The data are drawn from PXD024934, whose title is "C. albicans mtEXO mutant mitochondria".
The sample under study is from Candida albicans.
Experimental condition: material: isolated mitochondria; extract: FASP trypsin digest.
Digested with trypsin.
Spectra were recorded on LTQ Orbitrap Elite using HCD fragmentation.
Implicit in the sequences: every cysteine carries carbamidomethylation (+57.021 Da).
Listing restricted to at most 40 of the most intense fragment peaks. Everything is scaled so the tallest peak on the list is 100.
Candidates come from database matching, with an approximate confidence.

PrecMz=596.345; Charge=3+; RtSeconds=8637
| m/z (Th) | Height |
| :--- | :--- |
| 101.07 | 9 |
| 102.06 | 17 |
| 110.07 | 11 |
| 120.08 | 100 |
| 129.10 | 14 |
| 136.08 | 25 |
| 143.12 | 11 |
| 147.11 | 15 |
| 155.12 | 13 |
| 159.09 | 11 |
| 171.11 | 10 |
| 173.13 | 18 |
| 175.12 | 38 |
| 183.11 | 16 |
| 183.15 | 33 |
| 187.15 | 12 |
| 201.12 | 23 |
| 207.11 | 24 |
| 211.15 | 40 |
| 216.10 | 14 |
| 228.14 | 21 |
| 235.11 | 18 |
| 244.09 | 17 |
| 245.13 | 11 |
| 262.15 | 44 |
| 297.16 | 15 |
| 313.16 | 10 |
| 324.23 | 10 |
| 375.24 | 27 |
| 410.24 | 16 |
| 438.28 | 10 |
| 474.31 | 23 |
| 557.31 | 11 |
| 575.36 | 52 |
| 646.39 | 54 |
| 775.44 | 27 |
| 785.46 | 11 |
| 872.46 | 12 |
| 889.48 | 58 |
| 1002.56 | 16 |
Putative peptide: FSVGALPLINEATVISR - 0.99
PTMs: none | Share of listed intensity explained: 81% | Cleavages seen: 10 of 16 | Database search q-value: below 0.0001 | Organism: Candida albicans | Neutral mass: 1786.013 Da
Annotation: immonium E (102.06) | immonium F (120.08) | internal-TV-CO (173.13) | y1 (175.12) | internal-TV-H2O (183.11) | internal-LP-CO (183.15) | internal-TV (201.12) | a2 (207.11) | internal-LP (211.15) | internal-NE-CO (216.10) | internal-IN (228.14) | b2 (235.11) | internal-NE (244.09) | y2-NH3 (245.13) | y2 (262.15) | internal-LPL (324.23) | y3 (375.24) | internal-PLIN (438.28) | y4 (474.31) | b6-H2O (557.31) | y5 (575.36) | y6 (646.39) | y7 (775.44) | b8 (785.46) | y8-NH3 (872.46) | y8 (889.48) | y9 (1002.56)